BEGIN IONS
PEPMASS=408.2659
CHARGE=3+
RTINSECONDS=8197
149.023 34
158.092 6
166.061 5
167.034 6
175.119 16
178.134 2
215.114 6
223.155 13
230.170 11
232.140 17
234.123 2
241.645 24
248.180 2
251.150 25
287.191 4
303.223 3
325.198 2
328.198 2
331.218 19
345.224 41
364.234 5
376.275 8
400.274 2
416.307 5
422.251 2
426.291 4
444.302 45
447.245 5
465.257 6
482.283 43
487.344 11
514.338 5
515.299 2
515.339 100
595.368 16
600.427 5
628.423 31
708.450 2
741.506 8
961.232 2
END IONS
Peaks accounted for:
- 175.12: y1 +R
- 232.14: y2 +G
- 345.22: y3 +L
- 482.28: y4 +H
- 241.65: y4²⁺
- 595.37: y5 +L
- 708.45: y6 +I
- 331.22: b1 +(tmt)-T
- 444.30: b2 +L
- 515.34: b3 +A
- 628.42: b4 +I
- 741.51: b5 +L
- 158.09: y1-NH3
- 215.11: y2-NH3
- 328.20: y3-NH3
- 465.26: y4-NH3
- 426.29: b2-H2O
- 303.22: a1
- 416.31: a2
- 487.34: a3
- 600.43: a4
- 223.16: internal LH-CO
- 251.15: internal LH
- 364.23: internal ILH
- 230.17: tag ion
First choice: (tmt)-TLAILHLGR
Reliability: firm
Mods: a TMT 6/10/11-plex tag on the N-terminus
Precursor error: -0.1 ppm
Cleavages seen: 8 of 8
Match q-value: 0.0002
Observed mass: 1221.776 Da
Residues whose order the peaks leave open: none

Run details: This one is from Homo sapiens. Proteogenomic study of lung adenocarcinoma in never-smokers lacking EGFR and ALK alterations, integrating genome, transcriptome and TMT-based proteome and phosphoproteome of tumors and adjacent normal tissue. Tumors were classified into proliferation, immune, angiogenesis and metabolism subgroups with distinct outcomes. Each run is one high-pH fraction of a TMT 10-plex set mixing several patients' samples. Sample conditions: material: lung tissue; clinical group: never-smoker lung adenocarcinoma without EGFR or ALK alteration; extract: tryptic peptides, high-pH reversed-phase fraction, global proteome; fraction: 3. Digestion of the proteins employed trypsin. For these measurements the instrument was Q Exactive and fragmentation was done by HCD.